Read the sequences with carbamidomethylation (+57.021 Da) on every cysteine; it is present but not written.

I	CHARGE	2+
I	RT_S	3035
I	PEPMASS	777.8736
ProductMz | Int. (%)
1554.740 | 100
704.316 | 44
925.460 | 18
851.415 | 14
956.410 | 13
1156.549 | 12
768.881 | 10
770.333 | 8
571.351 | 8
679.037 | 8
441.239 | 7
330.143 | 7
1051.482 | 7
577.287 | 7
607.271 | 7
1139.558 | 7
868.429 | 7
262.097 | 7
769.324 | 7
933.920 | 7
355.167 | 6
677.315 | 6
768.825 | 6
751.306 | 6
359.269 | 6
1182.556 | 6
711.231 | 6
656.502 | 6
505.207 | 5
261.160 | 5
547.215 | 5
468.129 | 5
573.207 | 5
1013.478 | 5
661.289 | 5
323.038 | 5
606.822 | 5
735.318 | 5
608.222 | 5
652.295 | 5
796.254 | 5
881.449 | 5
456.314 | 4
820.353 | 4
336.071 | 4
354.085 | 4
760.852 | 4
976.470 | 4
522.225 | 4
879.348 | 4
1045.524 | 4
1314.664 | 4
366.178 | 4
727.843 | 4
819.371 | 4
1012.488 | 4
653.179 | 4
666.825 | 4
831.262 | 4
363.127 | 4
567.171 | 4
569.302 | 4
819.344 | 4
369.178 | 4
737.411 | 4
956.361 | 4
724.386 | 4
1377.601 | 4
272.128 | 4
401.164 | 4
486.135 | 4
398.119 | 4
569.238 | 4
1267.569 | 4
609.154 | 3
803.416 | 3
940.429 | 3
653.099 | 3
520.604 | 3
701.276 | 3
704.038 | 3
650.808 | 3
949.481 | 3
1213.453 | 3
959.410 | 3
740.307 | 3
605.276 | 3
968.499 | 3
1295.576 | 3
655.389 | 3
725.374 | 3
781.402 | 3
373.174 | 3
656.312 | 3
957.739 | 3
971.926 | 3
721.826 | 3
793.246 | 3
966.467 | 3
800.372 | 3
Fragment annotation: 261.160 [y2], 607.271 [y4], 704.316 [y5], 819.344 [y6], 956.410 [y7], 1182.556 [y9], 373.174 [b4], 851.415 [b8], 401.164 [y6-H2O²⁺], 1051.482 [y8-H2O], 355.167 [b4-H2O], 768.881 [precursor-H2O²⁺], 1554.740 [precursor]
Rank 1: TGVDLLHDPWCNK 99%
Molecular formula: C68H103N19O21S | Error: +1.9 ppm | Cleavages seen: 6 of 12 | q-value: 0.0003 | Protein: Malic enzyme (CHLRE_06g268750v5, A0A2K3DN65) | Position in protein: 62-74

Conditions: organism=Chlamydomonas reinhardtii. Sample conditions: material: purified mitochondria; extract: immunoprecipitation eluate. Proteolysis: trypsin. Data acquired on Q Exactive.